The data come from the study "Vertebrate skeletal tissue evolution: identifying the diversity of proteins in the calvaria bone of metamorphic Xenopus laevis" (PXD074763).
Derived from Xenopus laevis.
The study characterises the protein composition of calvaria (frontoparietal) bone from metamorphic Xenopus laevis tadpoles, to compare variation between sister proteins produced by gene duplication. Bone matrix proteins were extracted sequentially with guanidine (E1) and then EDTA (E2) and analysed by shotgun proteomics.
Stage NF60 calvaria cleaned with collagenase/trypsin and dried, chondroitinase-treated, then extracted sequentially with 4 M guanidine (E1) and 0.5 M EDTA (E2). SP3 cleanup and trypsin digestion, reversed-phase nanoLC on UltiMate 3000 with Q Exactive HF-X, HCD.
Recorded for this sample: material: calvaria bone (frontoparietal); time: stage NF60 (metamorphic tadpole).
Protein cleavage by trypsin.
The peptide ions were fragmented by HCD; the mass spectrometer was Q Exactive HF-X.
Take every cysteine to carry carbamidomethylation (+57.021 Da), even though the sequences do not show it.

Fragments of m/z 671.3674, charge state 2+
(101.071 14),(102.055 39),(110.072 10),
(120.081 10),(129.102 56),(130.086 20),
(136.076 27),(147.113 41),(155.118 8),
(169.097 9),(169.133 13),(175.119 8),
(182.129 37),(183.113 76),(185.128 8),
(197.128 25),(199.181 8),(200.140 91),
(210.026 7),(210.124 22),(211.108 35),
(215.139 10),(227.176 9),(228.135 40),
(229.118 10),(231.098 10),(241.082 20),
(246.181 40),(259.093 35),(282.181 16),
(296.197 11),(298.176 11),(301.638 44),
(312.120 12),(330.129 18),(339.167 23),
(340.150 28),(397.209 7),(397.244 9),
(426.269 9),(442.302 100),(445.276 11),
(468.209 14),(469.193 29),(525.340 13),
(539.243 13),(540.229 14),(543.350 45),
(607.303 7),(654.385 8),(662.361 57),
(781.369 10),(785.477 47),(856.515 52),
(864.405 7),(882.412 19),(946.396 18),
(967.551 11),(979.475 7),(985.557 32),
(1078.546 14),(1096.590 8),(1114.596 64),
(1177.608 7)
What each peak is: 101.071 [a1]; 102.055 [E immonium]; 129.102 [y1-H2O]; 130.086 [y1-NH3]; 147.113 [y1]; 169.133 [int PV-CO]; 185.128 [int AL]; 197.128 [int PV]; 200.140 [a2]; 210.124 [b2-H2O]; 211.108 [b2-NH3]; 228.135 [b2]; 229.118 [int VE]; 231.098 [int ET]; 241.082 [int EE-H2O]; 246.181 [y2]; 259.093 [int EE]; 296.197 [int PVV]; 298.176 [int TPV]; 312.120 [int EEA-H2O]; 330.129 [int EEA]; 339.167 [b3-H2O]; 340.150 [b3-NH3]; 397.244 [int TPVV]; 442.302 [y4]; 468.209 [b4-H2O]; 469.193 [b4-NH3]; 525.340 [y5-H2O]; 539.243 [b5-H2O]; 540.229 [b5-NH3]; 543.350 [y5]; 654.385 [y6-H2O]; 662.361 [precursor-H2O++]; 781.369 [b7-H2O]; 785.477 [y7]; 856.515 [y8]; 967.551 [y9-H2O]; 979.475 [b9-H2O]; 985.557 [y9]; 1078.546 [b10-H2O]; 1096.590 [y10-H2O]; 1114.596 [y10]; 1177.608 [b11-H2O]
Ranked matches:
1) QVEEALETPVVK: 0.99
Chemical formula: C59H100N14O21; Theoretical neutral mass: 1340.7187 Da; Intensity explained: 77%; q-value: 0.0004; Neutral mass: 1340.720 Da; Order not shown by the fragments: Q1-V2, L6-E7, P9-V10